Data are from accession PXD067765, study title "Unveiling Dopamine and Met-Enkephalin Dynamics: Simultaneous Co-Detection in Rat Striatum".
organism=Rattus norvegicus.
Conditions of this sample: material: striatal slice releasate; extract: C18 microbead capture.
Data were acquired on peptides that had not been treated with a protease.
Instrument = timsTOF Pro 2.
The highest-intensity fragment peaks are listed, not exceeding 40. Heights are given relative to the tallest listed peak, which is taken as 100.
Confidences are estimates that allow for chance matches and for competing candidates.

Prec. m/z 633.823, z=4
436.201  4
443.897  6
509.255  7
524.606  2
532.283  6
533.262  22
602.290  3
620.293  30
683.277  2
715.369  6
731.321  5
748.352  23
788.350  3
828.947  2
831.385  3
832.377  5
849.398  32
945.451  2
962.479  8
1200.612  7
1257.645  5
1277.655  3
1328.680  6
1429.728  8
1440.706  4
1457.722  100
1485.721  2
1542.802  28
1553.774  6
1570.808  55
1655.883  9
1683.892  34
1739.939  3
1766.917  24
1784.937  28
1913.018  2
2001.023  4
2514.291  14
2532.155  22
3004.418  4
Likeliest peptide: REHAKARVDHGAEIITQSPSRSS
Estimated confidence: 0.99
Mods: none
Share of listed intensity explained: 84%
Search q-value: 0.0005
Taxon: Rattus norvegicus
Stretches of unproven order: R1-D9, P19-S23
Fragment annotation: 533.262 (y5) | 620.293 (y6) | 748.352 (y7) | 849.398 (y8) | 962.479 (y9) | 532.283 (b9++) | 1200.612 (b10) | 1257.645 (b11) | 1328.680 (b12) | 1457.722 (b13) | 1570.808 (b14) | 1683.892 (b15) | 1784.937 (b16) | 602.290 (y6-H2O) | 731.321 (y7-NH3) | 831.385 (y8-H2O) | 832.377 (y8-NH3) | 945.451 (y9-NH3) | 1440.706 (b13-NH3) | 1553.774 (b14-NH3) | 1766.917 (b16-H2O) | 1429.728 (a13) | 1542.802 (a14) | 1655.883 (a15)